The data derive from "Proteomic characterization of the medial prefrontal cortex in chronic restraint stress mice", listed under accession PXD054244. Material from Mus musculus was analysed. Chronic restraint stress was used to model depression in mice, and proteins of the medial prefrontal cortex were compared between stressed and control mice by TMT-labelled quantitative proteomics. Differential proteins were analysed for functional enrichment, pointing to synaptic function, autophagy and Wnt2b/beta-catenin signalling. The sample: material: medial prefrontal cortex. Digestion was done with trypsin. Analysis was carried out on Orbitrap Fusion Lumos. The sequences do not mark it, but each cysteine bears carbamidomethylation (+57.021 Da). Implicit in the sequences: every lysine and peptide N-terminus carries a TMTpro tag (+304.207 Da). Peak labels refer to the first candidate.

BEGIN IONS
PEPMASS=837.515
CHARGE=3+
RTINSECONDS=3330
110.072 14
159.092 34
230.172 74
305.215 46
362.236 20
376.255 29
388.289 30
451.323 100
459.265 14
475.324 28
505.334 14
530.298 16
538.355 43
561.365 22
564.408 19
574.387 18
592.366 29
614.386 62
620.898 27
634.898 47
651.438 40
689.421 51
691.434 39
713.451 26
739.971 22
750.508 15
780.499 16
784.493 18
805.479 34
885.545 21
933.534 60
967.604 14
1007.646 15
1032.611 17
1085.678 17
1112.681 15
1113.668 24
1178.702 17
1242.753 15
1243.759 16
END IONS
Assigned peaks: 451.32 = y1 +K; 614.39 = y2 +Y; 713.45 = y3 +V; 784.49 = y4 +A; 885.55 = y5 +T; 1032.61 = y6 +F; 1242.75 = y8 +PL; 362.24 = b1 +G; 475.32 = b2 +L; 574.39 = b3 +V; 689.42 = b4 +D; 561.37 = b5^2 +K; 634.90 = b6^2 +F; 739.97 = b8^2 +PL; 459.27 = internal PLFT; 530.30 = internal PLFTA; 305.22 = whole tag; 1243.76 = y8 isotope
Top hit: GLVDKFPLFTAVYK, 99%
Formula: C103[13C]21H195N19[15N]6O28
Calculated monoisotopic mass: 2509.5130 Da
Bonds covered: 12 of 13
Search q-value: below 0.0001
Species: Mus musculus
Measured neutral mass: 2509.523 Da
Order not shown by the fragments: P7-L8